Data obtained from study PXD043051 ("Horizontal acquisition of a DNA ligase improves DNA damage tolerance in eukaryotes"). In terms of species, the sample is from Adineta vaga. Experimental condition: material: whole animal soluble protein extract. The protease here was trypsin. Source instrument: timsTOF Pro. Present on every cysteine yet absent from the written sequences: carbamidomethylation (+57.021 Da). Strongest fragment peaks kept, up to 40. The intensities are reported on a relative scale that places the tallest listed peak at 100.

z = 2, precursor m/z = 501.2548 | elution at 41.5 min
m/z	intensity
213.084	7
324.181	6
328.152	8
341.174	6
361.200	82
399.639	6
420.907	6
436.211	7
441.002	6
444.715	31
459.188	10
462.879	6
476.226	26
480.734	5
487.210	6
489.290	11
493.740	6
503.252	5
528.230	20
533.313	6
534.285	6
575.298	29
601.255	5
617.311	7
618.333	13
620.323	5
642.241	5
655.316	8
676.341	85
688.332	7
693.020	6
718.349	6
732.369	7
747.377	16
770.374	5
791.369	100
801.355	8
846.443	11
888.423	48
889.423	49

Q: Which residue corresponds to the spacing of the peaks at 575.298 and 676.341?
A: Measured gap 101.043 versus residue mass 101.048: a match to threonine (T).

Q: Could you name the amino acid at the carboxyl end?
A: R (arginine).

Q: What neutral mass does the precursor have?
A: Neutral mass = 2 × (m/z − 1.00728) = 1000.495 Da.

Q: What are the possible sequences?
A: LPDTVDWR
How sure: highly likely
Competing matches: none close

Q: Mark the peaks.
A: y2 at 361.200 | y3 at 476.226 | y4 at 575.298 | y5 at 676.341 | y6 at 791.369 | y7 at 888.423 | y7++ at 444.715 | PDTVD internal at 528.230 | y7 isotope at 889.423

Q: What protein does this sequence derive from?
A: G-protein coupled receptors family 1 profile domain-containing protein (XAT740_LOCUS3026, A0A813SUJ6, Adineta ricciae), residues 117 to 124; number of other genes with the same peptide: 46.